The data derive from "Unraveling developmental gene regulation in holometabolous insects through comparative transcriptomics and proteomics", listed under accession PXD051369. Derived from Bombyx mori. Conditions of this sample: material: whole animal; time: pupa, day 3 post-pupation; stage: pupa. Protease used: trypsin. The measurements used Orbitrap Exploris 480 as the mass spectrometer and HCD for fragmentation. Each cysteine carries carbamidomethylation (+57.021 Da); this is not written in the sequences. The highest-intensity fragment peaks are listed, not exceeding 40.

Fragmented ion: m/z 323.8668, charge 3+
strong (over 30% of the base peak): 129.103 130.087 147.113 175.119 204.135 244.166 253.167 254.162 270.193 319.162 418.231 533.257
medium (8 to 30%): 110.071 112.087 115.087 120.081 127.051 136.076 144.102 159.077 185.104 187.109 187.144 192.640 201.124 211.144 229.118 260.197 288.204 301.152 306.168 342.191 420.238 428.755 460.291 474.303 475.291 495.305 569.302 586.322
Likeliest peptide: IRPQNTLK
Chance of being right: 0.99
Close rivals: -
PTMs: none
Theoretical neutral mass: 968.5767 Da
Mass error: +1.9 ppm
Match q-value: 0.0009
Observed mass: 968.579 Da
Order not shown by the fragments: P3-Q4, N5-T6
Annotated peaks: 253.167 is b2-NH3 | 129.103 is y1-H2O | 147.113 is y1 | 130.087 is y1-NH3 | 175.119 is b3-H2O^2 | 270.193 is b2 | 420.238 is y7-NH3^2 | 428.755 is y7^2 | 586.322 is y5-NH3 | 260.197 is y2 | 342.191 is y6-NH3^2 | 475.291 is y4 | 495.305 is b4 | 112.087 is immonium R-NH3